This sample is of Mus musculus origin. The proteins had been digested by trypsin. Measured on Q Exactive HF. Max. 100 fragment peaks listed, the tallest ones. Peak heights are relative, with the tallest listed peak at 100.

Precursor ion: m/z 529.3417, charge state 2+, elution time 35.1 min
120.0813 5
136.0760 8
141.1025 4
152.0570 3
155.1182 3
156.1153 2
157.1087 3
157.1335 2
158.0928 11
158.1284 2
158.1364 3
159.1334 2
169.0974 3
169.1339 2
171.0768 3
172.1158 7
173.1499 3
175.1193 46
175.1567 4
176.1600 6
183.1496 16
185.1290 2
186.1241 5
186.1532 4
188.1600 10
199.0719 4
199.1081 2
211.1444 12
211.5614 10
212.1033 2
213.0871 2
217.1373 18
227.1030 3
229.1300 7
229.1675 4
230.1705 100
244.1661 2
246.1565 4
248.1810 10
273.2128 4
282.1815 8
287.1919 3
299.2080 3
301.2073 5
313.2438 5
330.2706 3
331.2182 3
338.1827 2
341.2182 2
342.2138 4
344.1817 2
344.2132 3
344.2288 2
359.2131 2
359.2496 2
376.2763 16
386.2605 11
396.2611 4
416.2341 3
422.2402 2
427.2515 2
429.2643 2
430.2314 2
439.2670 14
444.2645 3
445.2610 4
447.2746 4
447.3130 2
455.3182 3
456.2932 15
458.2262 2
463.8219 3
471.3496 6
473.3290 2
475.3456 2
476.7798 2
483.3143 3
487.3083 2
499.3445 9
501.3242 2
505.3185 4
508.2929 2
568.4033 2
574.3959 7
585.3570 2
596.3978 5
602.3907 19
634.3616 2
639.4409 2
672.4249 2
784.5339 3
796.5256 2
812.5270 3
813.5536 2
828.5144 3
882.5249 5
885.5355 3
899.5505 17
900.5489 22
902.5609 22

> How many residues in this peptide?
Peptide length = 7 residues.

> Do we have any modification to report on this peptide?
Yes. On the peptide: a TMT 6/10/11-plex tag on K3.

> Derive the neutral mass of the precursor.
The expression (m/z − 1.00728) × 2 evaluates to 1056.669 Da.

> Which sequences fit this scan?
  MLK(+229.16)PLAR [strong, 95%]

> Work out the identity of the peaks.
157.1087: y1-18 | 158.0928: y1-17 | 175.1193: y1 | 217.1373: a2 | 229.1300: y2-17 | 230.1705: cleaved tag | 246.1565: y2 | 282.1815: internal PLA | 341.2182: b4-18^2 | 342.2138: y3-17 | 439.2670: y4-17 | 456.2932: y4 | 463.8219: y6^2 | 568.4033: internal LK(+229.16)P | 574.3959: a3 | 602.3907: b3 | 639.4409: internal K(+229.16)PLA | 784.5339: a5 | 796.5256: y5-17 | 812.5270: b5 | 813.5536: y5